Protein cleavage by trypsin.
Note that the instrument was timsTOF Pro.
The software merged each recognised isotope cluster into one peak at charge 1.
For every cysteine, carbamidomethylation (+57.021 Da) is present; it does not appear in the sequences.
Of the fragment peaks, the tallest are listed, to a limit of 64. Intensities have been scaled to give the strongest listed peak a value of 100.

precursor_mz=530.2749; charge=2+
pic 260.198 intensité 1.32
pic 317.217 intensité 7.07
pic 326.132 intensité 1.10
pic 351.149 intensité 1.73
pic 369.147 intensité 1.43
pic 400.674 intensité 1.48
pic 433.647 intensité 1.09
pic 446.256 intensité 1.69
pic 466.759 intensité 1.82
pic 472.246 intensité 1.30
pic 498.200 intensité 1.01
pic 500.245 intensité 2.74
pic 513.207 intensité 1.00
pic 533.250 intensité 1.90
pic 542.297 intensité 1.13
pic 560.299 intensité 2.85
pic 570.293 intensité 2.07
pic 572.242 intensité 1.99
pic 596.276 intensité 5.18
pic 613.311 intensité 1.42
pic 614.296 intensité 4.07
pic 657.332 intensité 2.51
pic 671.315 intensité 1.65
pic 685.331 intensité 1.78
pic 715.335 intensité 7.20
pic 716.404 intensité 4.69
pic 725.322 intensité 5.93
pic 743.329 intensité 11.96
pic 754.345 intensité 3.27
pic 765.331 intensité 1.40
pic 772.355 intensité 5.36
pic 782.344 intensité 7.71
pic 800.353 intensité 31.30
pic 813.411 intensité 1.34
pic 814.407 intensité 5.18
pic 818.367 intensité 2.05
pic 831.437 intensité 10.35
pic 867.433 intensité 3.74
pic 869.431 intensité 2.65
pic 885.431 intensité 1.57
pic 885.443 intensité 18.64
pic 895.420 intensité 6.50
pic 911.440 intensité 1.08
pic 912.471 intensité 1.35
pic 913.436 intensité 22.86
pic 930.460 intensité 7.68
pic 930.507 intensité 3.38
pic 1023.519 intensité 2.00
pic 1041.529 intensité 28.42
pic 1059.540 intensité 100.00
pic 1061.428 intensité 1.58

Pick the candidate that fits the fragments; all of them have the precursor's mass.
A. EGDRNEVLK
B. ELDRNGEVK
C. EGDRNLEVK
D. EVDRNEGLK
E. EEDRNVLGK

The answer is D. Count the b and y ions that match: 7 for A, 3 for B, 4 for C, 13 for D and 4 for E.

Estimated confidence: 99%
Ion assignments: 260.198 is y2 | 317.217 is y3 | 326.132 is b3-18 | 400.674 is b7^2 | 446.256 is y4 | 500.245 is b4 | 542.297 is y5-18 | 560.299 is y5 | 596.276 is b5-18 | 614.296 is b5 | 715.335 is a6 | 716.404 is y6 | 725.322 is b6-18 | 743.329 is b6 | 772.355 is a7 | 782.344 is b7-18 | 800.353 is b7 | 813.411 is y7-18 | 814.407 is y7-17 | 831.437 is y7 | 885.443 is a8 | 895.420 is b8-18 | 913.436 is b8 | 930.507 is y8 | 1059.540 is precursor